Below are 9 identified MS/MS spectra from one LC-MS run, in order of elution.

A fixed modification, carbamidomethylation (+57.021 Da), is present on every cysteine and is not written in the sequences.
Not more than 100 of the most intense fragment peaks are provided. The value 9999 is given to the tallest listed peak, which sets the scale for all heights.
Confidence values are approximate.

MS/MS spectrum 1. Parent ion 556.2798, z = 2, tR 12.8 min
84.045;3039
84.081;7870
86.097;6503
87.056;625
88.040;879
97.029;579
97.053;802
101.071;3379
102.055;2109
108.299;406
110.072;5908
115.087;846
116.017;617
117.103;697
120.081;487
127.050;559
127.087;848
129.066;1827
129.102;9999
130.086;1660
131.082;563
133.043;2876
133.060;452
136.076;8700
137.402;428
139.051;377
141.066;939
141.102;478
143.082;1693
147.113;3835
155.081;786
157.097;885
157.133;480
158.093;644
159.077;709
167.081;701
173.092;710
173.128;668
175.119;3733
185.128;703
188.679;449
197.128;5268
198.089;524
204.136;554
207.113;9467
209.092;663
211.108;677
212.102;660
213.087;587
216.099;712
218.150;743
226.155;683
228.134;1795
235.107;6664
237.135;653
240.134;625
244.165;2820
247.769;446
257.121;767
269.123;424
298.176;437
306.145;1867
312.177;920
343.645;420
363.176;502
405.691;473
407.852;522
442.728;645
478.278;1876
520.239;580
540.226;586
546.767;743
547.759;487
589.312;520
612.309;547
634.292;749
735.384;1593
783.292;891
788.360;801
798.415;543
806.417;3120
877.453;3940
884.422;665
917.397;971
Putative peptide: AYAAEQPHPK
Chance of being right: 99%
Formula: C50H74N14O15
Fragment matches: immonium E-H2O = 84.045, immonium K-NH3 = 84.081, immonium Q = 101.071, immonium E = 102.055, immonium H = 110.072, y1-H2O = 129.102, y1-NH3 = 130.086, immonium Y = 136.076, y1 = 147.113, a2 = 207.113, y2-H2O = 226.155, b2 = 235.107, y2 = 244.165, b3 = 306.145, int(QPH) = 363.176, y4 = 478.278, y5-NH3 = 589.312, y6 = 735.384, y7 = 806.417, y8 = 877.453

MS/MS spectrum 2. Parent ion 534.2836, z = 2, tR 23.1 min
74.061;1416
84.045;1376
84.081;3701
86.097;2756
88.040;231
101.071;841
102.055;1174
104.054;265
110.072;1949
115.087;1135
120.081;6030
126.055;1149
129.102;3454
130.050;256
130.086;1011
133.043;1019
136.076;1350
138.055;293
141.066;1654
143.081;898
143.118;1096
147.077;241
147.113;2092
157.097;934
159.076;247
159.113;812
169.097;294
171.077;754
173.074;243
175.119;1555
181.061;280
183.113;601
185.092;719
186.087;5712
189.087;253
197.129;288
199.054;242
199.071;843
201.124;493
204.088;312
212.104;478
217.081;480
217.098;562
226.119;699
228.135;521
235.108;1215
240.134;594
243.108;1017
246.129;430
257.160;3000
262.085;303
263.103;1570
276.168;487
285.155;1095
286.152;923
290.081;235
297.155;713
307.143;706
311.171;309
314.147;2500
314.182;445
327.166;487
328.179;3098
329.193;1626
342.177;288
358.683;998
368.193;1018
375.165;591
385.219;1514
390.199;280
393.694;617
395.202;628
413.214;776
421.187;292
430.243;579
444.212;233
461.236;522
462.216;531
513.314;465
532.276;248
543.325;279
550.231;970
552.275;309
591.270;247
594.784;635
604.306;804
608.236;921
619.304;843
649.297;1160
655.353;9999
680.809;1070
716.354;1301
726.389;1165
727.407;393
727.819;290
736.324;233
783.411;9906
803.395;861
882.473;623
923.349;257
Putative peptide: GGAVGAPQTPGR
Chance of being right: 99%
Formula: C44H74N16O15
Fragment matches: immonium T = 74.061, immonium Q-NH3 = 84.045, immonium Q = 101.071, y1 = 175.119, b3 = 186.087, int(GAP) = 226.119, int(GAV) = 228.135, a4 = 257.160, b4 = 285.155, int(APQ) = 297.155, a5 = 314.182, int(PQT) = 327.166, y6++ = 328.179, y3 = 329.193, b5 = 342.177, a6 = 385.219, b6-H2O = 395.202, b6 = 413.214, y4 = 430.243, y6 = 655.353, y7 = 726.389, y8 = 783.411, y9 = 882.473
Probably co-isolated: FDSPSAANEK [z=2] - y1 = 147.113, b2 = 263.103, y3 = 390.199, y4 = 461.236, y5 = 532.276, y6 = 619.304, y7 = 716.354

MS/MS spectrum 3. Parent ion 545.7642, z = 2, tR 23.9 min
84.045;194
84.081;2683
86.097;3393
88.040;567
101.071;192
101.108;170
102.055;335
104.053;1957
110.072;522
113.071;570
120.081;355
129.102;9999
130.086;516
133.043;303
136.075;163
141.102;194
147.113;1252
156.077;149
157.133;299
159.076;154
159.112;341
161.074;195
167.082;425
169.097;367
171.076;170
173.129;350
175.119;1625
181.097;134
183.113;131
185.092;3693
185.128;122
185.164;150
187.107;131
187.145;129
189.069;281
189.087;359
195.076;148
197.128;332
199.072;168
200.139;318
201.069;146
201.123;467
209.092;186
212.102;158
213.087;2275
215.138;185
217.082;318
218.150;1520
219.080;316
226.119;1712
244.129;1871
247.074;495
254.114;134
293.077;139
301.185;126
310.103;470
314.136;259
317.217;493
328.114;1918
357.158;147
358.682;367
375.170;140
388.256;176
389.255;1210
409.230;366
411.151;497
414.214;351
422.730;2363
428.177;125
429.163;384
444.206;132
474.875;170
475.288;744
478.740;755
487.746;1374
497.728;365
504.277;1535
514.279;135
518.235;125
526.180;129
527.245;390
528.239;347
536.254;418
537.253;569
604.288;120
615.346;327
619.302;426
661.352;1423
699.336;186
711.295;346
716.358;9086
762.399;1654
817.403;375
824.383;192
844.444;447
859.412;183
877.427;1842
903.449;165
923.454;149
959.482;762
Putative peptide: MDKPDDLTR
Chance of being right: 99%
Formula: C44H75N13O17S
Fragment matches: immonium K-NH3 = 84.081, immonium L/I = 86.097, immonium D = 88.040, immonium K = 101.108, immonium M = 104.053, y1 = 175.119, a2 = 219.080, y4-NH3++ = 244.129, b2 = 247.074, int(PDD) = 328.114, b3-H2O = 357.158, y6++ = 358.682, b3 = 375.170, y3 = 389.255, y7-NH3++ = 414.214, y7++ = 422.730, y4 = 504.277, precursor-NH3++ = 537.253, y5 = 619.302, y6-NH3 = 699.336, y6 = 716.358, y7 = 844.444, y8 = 959.482

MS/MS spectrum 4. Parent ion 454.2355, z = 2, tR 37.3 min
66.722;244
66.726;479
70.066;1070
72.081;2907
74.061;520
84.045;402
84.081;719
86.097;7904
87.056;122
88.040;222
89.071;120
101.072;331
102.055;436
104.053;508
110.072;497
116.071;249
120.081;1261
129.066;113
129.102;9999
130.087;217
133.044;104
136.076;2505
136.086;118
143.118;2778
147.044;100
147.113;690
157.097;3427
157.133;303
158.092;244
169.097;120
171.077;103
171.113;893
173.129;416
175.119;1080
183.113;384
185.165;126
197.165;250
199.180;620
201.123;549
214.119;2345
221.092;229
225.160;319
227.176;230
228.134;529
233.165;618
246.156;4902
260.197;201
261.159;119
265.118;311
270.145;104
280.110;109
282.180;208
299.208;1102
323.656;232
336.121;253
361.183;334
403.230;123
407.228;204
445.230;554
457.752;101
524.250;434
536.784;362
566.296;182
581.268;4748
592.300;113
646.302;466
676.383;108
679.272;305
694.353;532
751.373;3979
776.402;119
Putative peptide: GVGLGYDAR
Chance of being right: 99%
Formula: C39H62N12O13
Fragment matches: immonium V = 72.081, immonium L/I = 86.097, immonium D = 88.040, a2 = 129.102, immonium Y = 136.076, int(GL-CO) = 143.118, b2 = 157.097, y1-NH3 = 158.092, int(GL) = 171.113, y1 = 175.119, b3 = 214.119, int(GY) = 221.092, int(GLG) = 228.134, y2 = 246.156, int(GYD) = 336.121, y3 = 361.183, precursor-H2O++ = 445.230, y4 = 524.250, y5 = 581.268, y6 = 694.353, y7 = 751.373

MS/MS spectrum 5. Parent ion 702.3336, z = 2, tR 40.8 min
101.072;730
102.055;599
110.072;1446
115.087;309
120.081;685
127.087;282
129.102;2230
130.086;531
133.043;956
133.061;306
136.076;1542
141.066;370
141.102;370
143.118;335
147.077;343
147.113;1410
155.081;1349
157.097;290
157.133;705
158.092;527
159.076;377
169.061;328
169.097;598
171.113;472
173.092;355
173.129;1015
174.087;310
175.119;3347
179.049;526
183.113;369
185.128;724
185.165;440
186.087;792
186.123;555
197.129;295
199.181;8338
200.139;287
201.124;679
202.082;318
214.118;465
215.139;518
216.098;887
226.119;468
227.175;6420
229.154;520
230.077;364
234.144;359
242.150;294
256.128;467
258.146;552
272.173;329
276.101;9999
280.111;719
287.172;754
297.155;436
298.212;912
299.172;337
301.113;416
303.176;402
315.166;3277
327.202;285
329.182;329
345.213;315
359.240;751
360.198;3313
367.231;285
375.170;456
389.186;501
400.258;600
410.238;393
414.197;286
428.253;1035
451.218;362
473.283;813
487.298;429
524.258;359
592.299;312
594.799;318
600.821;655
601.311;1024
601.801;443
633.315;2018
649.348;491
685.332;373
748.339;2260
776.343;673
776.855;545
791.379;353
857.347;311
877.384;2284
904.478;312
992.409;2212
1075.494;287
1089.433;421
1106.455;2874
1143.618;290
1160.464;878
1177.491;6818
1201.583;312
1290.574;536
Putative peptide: ILANDEDCIGQR
Chance of being right: 99%
Formula: C56H94N18O22S
Fragment matches: immonium Q = 101.072, immonium E = 102.055, immonium C(cam) = 133.043, int(IG-CO) = 143.118, int(LA-CO) = 157.133, y1-NH3 = 158.092, int(IG) = 171.113, y1 = 175.119, int(LA) = 185.128, int(AN) = 186.087, a2 = 199.181, int(ND-CO) = 202.082, b2 = 227.175, int(ND) = 230.077, b3 = 298.212, int(LAN) = 299.172, int(AND) = 301.113, y2 = 303.176, y3 = 360.198, int(LAND) = 414.197, y4 = 473.283, y5 = 633.315, y6 = 748.339, y7 = 877.384, y8 = 992.409, y9-NH3 = 1089.433, y9 = 1106.455, y10-NH3 = 1160.464, y10 = 1177.491, y11 = 1290.574

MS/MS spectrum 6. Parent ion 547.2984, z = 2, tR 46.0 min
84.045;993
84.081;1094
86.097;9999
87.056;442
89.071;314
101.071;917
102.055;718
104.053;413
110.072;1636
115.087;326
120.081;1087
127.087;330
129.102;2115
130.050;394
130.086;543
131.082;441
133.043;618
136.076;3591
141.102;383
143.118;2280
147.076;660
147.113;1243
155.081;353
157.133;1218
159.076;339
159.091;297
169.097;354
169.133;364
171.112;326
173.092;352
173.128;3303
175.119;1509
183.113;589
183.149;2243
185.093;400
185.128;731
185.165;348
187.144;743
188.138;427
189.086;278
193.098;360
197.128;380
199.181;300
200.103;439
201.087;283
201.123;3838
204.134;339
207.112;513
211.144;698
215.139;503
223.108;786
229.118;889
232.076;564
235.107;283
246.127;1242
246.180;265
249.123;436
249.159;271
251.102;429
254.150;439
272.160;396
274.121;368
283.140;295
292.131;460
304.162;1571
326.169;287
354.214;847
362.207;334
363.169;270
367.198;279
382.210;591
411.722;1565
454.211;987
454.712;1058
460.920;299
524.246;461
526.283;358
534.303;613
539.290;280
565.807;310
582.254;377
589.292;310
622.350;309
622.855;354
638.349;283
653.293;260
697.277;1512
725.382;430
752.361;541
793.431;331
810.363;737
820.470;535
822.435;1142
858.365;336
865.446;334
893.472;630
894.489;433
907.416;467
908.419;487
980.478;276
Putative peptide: SLAPSSALYGK
Chance of being right: 99%
Formula: C49H80N12O16
Fragment matches: immonium K-NH3 = 84.081, immonium L/I = 86.097, y1-H2O = 129.102, y1-NH3 = 130.086, immonium Y = 136.076, y1 = 147.113, a2 = 173.128, b2-H2O = 183.113, b2 = 201.123, y2 = 204.134, b3-H2O = 254.150, b3 = 272.160, y3 = 367.198, y8++ = 411.722, y6 = 638.349, y7 = 725.382, y8 = 822.435, y9 = 893.472

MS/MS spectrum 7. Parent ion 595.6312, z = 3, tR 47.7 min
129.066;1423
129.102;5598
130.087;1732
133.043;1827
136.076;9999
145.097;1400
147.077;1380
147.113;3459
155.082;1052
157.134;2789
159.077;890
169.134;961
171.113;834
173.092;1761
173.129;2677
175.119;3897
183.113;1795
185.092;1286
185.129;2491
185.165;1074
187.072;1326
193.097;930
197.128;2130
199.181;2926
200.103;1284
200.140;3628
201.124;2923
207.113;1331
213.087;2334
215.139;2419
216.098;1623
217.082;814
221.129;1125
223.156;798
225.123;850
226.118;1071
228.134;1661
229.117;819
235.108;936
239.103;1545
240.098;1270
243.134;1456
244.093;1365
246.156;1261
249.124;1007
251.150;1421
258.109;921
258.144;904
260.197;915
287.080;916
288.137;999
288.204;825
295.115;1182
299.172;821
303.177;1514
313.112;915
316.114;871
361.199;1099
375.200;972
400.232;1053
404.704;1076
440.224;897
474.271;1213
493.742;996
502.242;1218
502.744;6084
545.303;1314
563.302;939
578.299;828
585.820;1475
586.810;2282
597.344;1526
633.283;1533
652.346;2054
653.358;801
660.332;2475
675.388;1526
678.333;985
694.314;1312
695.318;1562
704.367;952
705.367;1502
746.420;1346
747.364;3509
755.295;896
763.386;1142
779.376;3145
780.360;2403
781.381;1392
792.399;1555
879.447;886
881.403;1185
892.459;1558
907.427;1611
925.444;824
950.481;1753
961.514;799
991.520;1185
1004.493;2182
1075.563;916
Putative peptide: NLDKPDQNLSDAVEAR
Chance of being right: 99%
Formula: C73H121N23O29
Fragment matches: y1 = 175.119, a2 = 200.140, b2 = 228.134, y2 = 246.156, y3 = 375.200, y4 = 474.271, y5 = 545.303, y6 = 660.332, y7 = 747.364, y14++ = 779.376, b8-H2O = 907.427, b8 = 925.444

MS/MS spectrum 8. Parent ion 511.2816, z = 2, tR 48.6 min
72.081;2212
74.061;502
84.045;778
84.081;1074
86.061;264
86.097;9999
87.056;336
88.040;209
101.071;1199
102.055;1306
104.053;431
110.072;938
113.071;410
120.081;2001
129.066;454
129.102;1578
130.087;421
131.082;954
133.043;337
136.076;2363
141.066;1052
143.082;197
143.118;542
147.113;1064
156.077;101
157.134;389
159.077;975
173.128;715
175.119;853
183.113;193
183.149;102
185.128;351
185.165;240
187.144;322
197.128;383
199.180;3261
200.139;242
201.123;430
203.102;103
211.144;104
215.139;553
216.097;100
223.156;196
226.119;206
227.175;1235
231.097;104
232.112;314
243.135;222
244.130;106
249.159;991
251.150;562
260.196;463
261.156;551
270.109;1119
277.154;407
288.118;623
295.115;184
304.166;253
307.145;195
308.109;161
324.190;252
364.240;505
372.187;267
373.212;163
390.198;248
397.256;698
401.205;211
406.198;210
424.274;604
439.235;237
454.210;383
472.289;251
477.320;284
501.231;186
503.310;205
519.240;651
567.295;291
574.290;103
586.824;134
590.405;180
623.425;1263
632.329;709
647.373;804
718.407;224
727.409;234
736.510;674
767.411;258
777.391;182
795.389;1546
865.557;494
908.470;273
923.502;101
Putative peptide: LLYIEENK
Chance of being right: 99%
Formula: C47H76N10O15
Fragment matches: immonium E-H2O = 84.045, immonium K-NH3 = 84.081, immonium L/I = 86.097, immonium N = 87.056, immonium E = 102.055, y1-H2O = 129.102, y1-NH3 = 130.087, immonium Y = 136.076, y1 = 147.113, a2 = 199.180, b2 = 227.175, y2-NH3 = 244.130, y2 = 261.156, y3-H2O = 372.187, y3 = 390.198, int(YIE) = 406.198, y4-H2O = 501.231, y4 = 519.240, y5 = 632.329, y6 = 795.389, y7 = 908.470

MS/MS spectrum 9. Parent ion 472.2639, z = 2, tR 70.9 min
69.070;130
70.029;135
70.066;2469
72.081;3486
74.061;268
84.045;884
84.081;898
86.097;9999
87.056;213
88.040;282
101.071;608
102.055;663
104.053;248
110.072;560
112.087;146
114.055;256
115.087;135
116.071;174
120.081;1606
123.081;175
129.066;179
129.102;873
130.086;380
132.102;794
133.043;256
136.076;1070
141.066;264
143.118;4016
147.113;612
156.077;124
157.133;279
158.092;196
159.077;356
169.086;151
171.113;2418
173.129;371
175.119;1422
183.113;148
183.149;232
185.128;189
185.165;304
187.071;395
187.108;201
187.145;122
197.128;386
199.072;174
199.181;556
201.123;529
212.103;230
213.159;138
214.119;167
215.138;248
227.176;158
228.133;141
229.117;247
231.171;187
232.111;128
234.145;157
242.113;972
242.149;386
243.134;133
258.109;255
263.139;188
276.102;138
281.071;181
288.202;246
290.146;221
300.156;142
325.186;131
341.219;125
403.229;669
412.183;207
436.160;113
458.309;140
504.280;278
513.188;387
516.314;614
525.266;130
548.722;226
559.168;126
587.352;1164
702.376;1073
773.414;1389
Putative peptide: GLADALLDR
Chance of being right: 99%
Formula: C40H70N12O14
Fragment matches: immonium L/I = 86.097, immonium D = 88.040, immonium R-NH3 = 112.087, a2 = 143.118, int(LA-CO) = 157.133, y1-NH3 = 158.092, int(AD-CO) = 159.077, b2 = 171.113, y1 = 175.119, int(LA) = 185.128, int(AD) = 187.071, int(LL-CO) = 199.181, int(LD-CO) = 201.123, int(LL) = 227.176, int(LD) = 229.117, b3 = 242.149, int(ADA) = 258.109, y2 = 290.146, int(LAD) = 300.156, y3 = 403.229, y4 = 516.314, y5 = 587.352, y6 = 702.376, y7 = 773.414

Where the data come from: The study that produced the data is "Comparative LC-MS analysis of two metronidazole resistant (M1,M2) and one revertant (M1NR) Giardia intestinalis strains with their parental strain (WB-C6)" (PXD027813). Sample: Giardia lamblia ATCC 50803. Proteolysis was carried out with trypsin. The spectra come from Q Exactive Plus, and fragmentation was by HCD.